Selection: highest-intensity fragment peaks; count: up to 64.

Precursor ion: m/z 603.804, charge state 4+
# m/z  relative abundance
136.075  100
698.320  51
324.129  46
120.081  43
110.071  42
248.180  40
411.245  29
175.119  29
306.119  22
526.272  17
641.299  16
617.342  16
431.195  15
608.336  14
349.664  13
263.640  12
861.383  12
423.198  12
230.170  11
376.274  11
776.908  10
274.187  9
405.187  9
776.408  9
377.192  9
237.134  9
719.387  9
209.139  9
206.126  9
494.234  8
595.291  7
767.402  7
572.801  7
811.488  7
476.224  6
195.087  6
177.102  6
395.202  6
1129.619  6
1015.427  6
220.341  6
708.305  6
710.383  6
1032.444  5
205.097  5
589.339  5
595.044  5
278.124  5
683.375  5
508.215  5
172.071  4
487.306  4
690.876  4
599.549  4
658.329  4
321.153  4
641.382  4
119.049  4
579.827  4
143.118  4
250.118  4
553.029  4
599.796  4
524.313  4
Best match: [TMT6plex]-EGHVAVSPGLGFGNYGDDHVR
Estimated probability: 0.99
Formula: C103[13C]4H159N30[15N]O33
Theoretical neutral mass: 2411.1821 Da
Matched intensity: 68%
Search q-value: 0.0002
Protein match: Aminotransferase (DQK91_00465, A0A6P1ZKY0)
Protein positions: 349-369
Measured neutral mass: 2411.187 Da
Order not shown by the fragments: E1-G11
Fragment assignments:
110.071  imm. H
120.081  imm. F
136.075  imm. Y
172.071  GN internal
175.119  y1
177.102  GF-28 internal
195.087  GH internal
205.097  GF internal
206.126  y3^2+
209.139  HV-28 internal
230.170  cleaved tag
237.134  HV internal
263.640  y4^2+
274.187  y2
321.153  y5^2+
349.664  y6^2+
411.245  y3
431.195  y7^2+
508.215  y9-17^2+
526.272  y4
579.827  b10-18^2+
599.549  precursor-17^4+
599.796  precursor-17^4+ 13C
608.336  b11-18^2+
617.342  b11^2+
641.299  y5
690.876  b12^2+
698.320  y6
710.383  b13-18^2+
719.387  b13^2+
767.402  b14-18^2+
776.408  b14^2+
776.908  b14^2+ 13C
861.383  y7
1015.427  y9-17
1032.444  y9

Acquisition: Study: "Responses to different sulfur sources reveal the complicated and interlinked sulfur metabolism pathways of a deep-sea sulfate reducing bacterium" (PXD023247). Sample organism: Oceanidesulfovibrio marinus. The sample: run type: fraction series; strain: CS1; material: cells. Proteolytic enzyme: trypsin. Instrument: Q Exactive Plus; fragmentation: HCD.